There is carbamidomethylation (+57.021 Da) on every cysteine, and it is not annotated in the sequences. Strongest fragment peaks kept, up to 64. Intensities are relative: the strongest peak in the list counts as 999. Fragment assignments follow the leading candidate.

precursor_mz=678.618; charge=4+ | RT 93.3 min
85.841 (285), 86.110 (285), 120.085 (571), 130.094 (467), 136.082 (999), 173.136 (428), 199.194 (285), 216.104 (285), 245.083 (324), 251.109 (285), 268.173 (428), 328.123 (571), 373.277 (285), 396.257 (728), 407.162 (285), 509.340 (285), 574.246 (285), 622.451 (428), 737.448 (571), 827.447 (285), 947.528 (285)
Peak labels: 373.277: y(3), 396.257: b(4), 509.340: b(5), 737.448: b(7)
Top hit: KPAVILDLDETVLNTFDYAGYLIK
P(correct): 0.90
Modifications: none; Formula: C127H199N27O38; Calculated mass: 2710.4469 Da; Cleavages seen: 4 of 23; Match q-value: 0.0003

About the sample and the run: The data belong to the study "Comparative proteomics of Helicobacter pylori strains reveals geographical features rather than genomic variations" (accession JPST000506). Conditions of this sample: organism: Helicobacter pylori. Proteins were subjected to digestion with trypsin.